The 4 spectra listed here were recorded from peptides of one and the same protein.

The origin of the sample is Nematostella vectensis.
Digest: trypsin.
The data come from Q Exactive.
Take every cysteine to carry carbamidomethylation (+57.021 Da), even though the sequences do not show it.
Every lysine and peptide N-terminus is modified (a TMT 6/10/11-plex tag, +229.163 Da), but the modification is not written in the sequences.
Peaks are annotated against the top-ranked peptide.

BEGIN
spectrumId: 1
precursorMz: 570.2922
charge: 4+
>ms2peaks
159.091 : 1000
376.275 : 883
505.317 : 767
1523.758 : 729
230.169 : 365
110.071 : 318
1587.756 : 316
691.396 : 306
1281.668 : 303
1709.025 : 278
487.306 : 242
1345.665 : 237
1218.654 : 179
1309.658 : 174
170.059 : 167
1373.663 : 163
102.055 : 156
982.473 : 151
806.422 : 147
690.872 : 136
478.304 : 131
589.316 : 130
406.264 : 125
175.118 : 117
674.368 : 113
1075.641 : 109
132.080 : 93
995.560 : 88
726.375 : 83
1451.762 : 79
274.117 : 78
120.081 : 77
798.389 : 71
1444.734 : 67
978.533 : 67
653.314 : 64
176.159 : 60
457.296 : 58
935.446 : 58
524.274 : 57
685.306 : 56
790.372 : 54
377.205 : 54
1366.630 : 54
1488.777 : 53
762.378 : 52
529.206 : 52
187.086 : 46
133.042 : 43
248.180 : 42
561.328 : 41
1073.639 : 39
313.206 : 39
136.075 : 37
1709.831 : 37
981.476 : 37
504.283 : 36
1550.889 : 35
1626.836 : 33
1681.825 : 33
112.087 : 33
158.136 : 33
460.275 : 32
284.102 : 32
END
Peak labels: {"y1+": 376.275, "y2+": 505.317, "y3+": 691.396, "y4+": 806.422, "y10+": 1488.777, "b1+": 377.205, "b2+": 524.274, "b3+": 653.314, "b4+": 790.372, "b9+": 1373.663, "b11+": 1587.756, "y2-H2O+": 487.306, "y3-NH3+": 674.368, "b2-CH4SO+": 460.275, "b3-CH4SO+": 589.316, "b4-CH4SO+": 726.375, "b6-CH4SO+": 995.560, "b9-CH4SO+": 1309.658, "b11-CH4SO+": 1523.758, "b12-CH4SO+": 1709.831, "a4+": 762.378, "a9+": 1345.665, "int. PGCVD": 529.206, "imm(E)": 102.055, "imm(H)": 110.071, "imm(R-NH3)": 112.087, "imm(F)": 120.081, "imm(C(cam))": 133.042, "imm(W)": 159.091, "intact tag": 230.169}
Hits:
1. M(ox)FEHIRPGCVDWEK, 0.99

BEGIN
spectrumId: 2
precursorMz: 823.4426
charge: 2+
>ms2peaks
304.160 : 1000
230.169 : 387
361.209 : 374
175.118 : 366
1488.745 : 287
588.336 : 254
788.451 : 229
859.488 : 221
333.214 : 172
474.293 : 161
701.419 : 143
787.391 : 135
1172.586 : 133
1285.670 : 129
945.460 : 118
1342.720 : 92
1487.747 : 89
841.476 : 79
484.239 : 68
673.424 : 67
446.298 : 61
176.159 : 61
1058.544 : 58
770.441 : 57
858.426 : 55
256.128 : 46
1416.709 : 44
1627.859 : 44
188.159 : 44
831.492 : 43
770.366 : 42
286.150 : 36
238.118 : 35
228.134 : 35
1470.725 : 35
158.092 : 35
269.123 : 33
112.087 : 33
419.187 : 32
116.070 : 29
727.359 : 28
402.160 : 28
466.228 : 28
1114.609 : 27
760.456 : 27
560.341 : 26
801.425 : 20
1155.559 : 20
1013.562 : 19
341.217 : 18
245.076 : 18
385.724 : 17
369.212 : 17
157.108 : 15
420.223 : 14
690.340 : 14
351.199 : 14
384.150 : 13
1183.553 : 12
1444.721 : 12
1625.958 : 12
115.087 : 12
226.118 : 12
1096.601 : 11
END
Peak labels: {"y1+": 175.118, "y2+": 304.160, "y3+": 419.187, "y6+": 690.340, "y7+": 787.391, "y8+": 858.426, "y9+": 945.460, "y10+": 1058.544, "y11+": 1172.586, "y12+": 1285.670, "b1+": 361.209, "b2+": 474.293, "b3+": 588.336, "b4+": 701.419, "b5+": 788.451, "b6+": 859.488, "b8+": 1013.562, "b9+": 1114.609, "b11+": 1342.720, "y1-H2O+": 157.108, "y1-NH3+": 158.092, "y2-H2O+": 286.150, "y3-NH3+": 402.160, "y7-NH3+": 770.366, "y11-NH3+": 1155.559, "b5-H2O+": 770.441, "b6-H2O+": 841.476, "b9-H2O+": 1096.601, "a1+": 333.214, "a2+": 446.298, "a3+": 560.341, "a4+": 673.424, "a5+": 760.456, "a6+": 831.492, "int. APG": 226.118, "int. IN": 228.134, "int. SAP-H2O": 238.118, "int. DE": 245.076, "int. SAP": 256.128, "int. INL": 341.217, "int. LSAP": 369.212, "int. PGTID": 484.239, "imm(R-NH3)": 112.087, "intact tag": 230.169}
Hits:
1. MINLSAPGTIDER, 0.99

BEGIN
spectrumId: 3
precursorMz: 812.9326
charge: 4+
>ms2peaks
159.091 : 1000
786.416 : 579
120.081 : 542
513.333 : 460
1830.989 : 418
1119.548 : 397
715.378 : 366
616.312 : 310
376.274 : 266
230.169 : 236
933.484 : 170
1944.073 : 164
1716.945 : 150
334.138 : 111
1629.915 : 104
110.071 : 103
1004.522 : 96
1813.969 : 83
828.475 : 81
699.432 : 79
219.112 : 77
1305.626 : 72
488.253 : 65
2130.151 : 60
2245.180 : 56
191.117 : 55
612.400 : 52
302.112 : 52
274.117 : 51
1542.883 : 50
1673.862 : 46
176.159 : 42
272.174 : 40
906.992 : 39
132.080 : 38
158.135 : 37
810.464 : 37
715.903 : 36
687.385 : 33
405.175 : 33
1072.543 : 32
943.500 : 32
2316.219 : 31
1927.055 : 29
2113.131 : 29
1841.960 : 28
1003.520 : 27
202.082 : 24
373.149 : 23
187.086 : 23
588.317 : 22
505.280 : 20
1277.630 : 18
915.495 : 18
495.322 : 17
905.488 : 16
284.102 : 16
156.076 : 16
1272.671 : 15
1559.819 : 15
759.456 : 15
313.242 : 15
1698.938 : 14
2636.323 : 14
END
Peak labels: {"y1+": 376.274, "y2+": 513.333, "y3+": 612.400, "y4+": 699.432, "y5+": 828.475, "y6+": 943.500, "y7+": 1072.543, "y9+": 1542.883, "y10+": 1629.915, "y11+": 1716.945, "y12+": 1830.989, "y13+": 1944.073, "y14+": 2130.151, "y15+": 2245.180, "y16+": 2316.219, "b2+": 488.253, "b3+": 616.312, "b4+": 715.378, "b5+": 786.416, "b6+": 933.484, "b7+": 1004.522, "b8+": 1119.548, "b9+": 1305.626, "y2-H2O+": 495.322, "y5-H2O+": 810.464, "y11-H2O+": 1698.938, "y12-NH3+": 1813.969, "y12-H2O++": 906.992, "y13-NH3+": 1927.055, "y14-NH3+": 2113.131, "a3+": 588.317, "a4+": 687.385, "a6+": 905.488, "a9+": 1277.630, "int. AF-CO": 191.117, "int. NS": 202.082, "int. AF": 219.112, "int. DW-CO": 274.117, "int. DW": 302.112, "int. FAD": 334.138, "int. ADW": 373.149, "int. AFAD": 405.175, "imm(H)": 110.071, "imm(F)": 120.081, "imm(W)": 159.091, "intact tag": 230.169}
Hits:
1. EEQVAFADWINSSLKEDESVHK, 0.99

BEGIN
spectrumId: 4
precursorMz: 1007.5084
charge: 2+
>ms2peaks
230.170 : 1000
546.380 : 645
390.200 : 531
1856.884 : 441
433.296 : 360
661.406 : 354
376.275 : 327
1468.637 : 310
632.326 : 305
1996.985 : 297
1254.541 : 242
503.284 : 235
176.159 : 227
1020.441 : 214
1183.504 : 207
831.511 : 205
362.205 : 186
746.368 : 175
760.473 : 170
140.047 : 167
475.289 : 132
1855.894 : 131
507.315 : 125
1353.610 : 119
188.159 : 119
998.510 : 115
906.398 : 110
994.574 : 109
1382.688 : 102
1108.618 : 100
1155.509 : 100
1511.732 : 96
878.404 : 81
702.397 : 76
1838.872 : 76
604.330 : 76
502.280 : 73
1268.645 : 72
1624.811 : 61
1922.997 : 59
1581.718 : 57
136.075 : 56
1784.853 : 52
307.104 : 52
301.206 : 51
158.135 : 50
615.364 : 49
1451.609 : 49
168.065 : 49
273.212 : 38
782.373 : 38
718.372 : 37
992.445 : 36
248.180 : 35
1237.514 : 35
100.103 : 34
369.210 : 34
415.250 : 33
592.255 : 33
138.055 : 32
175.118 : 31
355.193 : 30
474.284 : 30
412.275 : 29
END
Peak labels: {"y1+": 376.275, "y2+": 433.296, "y3+": 546.380, "y4+": 661.406, "y5+": 760.473, "y6+": 831.511, "y7+": 994.574, "y8+": 1108.618, "y9+": 1268.645, "y10+": 1382.688, "y11+": 1511.732, "y12+": 1624.811, "b1+": 390.200, "b2+": 503.284, "b3+": 632.326, "b4+": 746.368, "b5+": 906.398, "b6+": 1020.441, "b7+": 1183.504, "b8+": 1254.541, "b9+": 1353.610, "b10+": 1468.637, "b11+": 1581.718, "b8-NH3+": 1237.514, "b10-NH3+": 1451.609, "a1+": 362.205, "a2+": 475.289, "a3+": 604.330, "a4+": 718.372, "a5+": 878.404, "a6+": 992.445, "a7+": 1155.509, "prec-H2O++": 998.510, "imm(Y)": 136.075, "intact tag": 230.170}
Hits:
1. CIENCNYAVDLGK, 0.99

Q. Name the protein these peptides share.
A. Uncharacterized protein (NEMVEDRAFT_v1g167354, A7S7E1).

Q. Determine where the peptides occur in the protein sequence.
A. EEQVAFADWINSSLKEDESVHK (122-143), MINLSAPGTIDER (169-181), MFEHIRPGCVDWEK (442-455), CIENCNYAVDLGK (474-486).

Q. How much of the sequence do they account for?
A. That is 62 of 656 residues, so 9%.